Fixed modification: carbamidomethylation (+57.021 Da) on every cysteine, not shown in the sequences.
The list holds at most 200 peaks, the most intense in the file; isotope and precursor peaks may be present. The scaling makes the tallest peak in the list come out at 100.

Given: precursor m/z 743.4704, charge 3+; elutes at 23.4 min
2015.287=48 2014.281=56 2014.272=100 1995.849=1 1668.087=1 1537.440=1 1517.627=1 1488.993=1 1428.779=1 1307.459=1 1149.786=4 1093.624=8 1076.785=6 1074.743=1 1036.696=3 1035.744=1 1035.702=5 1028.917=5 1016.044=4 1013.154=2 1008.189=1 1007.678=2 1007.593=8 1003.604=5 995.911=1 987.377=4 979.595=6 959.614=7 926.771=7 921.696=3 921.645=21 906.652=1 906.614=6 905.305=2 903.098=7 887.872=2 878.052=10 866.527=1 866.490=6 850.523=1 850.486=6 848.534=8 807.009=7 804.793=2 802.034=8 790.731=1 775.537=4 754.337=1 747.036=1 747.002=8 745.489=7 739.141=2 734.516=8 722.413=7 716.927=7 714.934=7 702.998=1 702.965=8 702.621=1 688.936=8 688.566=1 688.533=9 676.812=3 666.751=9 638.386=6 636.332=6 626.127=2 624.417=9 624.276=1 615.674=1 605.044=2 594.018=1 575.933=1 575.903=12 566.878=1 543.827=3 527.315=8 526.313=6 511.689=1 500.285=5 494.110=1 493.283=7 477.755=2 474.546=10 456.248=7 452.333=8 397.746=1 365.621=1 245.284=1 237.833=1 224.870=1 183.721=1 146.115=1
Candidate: TIPNSLIIEVLNPIKLPLIK
Estimated confidence: very likely
Alternatives: none
Mods: none; Mass error: -1.1 ppm; Residues whose order the peaks leave open: T1-I2, P3-L6, V10-L11, P13-K20
Annotated peaks: internal EVLN at 456.248 | y11²⁺ at 624.417 | internal PNSLII at 638.386 | y12²⁺ at 688.936 | b7-NH3 at 722.413 | y13²⁺ at 745.489 | y14²⁺ at 802.034 | y8 at 921.645 | y9 at 1035.702 | y18 at 2014.272 | y18 iso1 at 2015.287

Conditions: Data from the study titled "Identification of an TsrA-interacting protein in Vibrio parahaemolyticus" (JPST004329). The study asks how the small protein TsrA represses the type III secretion system 2 regulator VtrB in Vibrio parahaemolyticus. His-tagged TsrA on Ni-NTA beads was incubated with bacterial lysate, and a co-purifying band of about 17 kDa was cut from an SDS-PAGE gel and identified by LC-MS/MS. Experimental condition: organism: Vibrio parahaemolyticus; strain: RIMD2210633. The enzyme used for digestion was trypsin.